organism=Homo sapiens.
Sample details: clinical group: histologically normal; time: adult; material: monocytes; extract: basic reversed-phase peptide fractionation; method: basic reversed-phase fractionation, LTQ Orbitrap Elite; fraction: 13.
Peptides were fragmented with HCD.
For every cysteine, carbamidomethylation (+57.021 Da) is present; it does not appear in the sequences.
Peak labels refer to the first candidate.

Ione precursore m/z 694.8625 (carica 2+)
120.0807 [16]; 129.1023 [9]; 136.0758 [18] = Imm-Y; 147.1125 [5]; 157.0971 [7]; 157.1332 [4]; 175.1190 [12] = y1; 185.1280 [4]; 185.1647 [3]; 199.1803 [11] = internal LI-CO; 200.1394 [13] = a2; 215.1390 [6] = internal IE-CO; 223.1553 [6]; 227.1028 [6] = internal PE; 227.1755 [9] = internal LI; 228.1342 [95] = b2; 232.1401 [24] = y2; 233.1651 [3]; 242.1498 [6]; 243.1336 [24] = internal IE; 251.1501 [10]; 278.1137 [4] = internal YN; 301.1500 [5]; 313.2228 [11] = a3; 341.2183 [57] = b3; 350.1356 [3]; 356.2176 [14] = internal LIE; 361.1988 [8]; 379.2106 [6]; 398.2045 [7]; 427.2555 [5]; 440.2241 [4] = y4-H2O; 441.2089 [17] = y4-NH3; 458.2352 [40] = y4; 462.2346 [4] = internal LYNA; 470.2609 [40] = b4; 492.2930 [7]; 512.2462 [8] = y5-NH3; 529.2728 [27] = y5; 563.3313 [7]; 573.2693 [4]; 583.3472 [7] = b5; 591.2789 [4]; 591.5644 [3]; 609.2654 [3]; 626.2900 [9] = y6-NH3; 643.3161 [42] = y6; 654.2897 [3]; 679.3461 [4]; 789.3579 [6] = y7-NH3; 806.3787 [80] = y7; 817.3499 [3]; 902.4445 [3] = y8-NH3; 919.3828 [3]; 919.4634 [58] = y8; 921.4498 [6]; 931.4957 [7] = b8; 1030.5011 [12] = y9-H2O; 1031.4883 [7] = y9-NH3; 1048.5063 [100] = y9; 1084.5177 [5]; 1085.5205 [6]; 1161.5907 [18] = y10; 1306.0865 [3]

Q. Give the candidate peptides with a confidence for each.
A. [Carbamyl]-ALIELYNAPEGR - 99%

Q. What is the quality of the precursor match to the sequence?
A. The m/z calculates to 694.8621, so the error is +0.6 ppm.

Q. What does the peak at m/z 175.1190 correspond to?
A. The peak at m/z 175.1190 is assigned to y1, which represents the last residue (R), charge 1+.